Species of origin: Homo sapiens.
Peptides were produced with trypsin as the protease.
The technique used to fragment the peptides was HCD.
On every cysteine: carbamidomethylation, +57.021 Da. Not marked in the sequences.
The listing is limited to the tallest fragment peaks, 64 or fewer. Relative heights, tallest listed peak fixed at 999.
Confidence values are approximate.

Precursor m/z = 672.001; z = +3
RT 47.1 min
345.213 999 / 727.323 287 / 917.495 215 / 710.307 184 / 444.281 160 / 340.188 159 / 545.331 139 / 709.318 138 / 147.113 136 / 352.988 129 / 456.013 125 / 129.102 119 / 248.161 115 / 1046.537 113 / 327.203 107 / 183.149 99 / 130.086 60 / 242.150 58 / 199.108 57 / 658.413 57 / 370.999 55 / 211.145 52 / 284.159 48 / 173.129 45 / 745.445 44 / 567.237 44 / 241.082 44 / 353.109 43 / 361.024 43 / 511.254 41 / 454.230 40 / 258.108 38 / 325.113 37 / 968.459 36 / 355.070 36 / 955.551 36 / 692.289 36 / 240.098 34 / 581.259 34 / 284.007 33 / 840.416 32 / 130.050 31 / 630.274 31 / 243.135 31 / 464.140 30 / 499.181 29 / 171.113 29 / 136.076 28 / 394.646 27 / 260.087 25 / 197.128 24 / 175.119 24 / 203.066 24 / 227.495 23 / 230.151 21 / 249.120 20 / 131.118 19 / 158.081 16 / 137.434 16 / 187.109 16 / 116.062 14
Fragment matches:
147.11 → y1
248.16 → y2
345.21 → y3
444.28 → y4
545.33 → y5
658.41 → y6
745.45 → y7
917.50 → y9
1046.54 → y10
211.15 → b2
340.19 → b3
454.23 → b4
511.25 → b5
727.32 → b7
840.42 → b8
968.46 → b9
129.10 → y1-H2O
130.09 → y1-NH3
230.15 → y2-H2O
327.20 → y3-H2O
581.26 → b6-NH3
709.32 → b7-H2O
710.31 → b7-NH3
183.15 → a2
171.11 → internal PT-CO
197.13 → internal VP
199.11 → internal PT
203.07 → internal DS
240.10 → internal QE-H2O
242.15 → internal LQ
243.14 → internal LE
258.11 → internal QE
260.09 → internal GDS
ID: PLENGSELQEGDSLTVPTK
ID confidence: 0.99
Modifications: none
Molecular formula: C85H140N22O34
Calculated mass: 2012.9902 Da
Neutral mass: 2012.981 Da
Residues the ladder does not order: P1-L2, S6-E7, G11-D12